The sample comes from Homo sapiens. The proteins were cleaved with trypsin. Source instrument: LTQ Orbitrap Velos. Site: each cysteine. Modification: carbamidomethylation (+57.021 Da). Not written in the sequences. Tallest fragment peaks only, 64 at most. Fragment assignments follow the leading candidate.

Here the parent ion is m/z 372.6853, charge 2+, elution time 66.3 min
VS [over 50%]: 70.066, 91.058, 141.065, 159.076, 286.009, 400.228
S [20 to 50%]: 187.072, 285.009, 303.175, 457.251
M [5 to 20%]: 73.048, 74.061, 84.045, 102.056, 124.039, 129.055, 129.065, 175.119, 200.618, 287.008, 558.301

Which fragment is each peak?
- a2, 159.076
- y4, 400.228
- P immonium, 70.066
- y5, 457.251
- b2, 187.072
- y3, 303.175
- y6, 558.301
- E-H2O immonium, 84.045
- E immonium, 102.056
- y4²⁺, 200.618
- T immonium, 74.061
- y1, 175.119
- int(AG), 129.065

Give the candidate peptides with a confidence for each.
GETGPAGR
Reliability: secure, 99%
Not ruled out: none in contention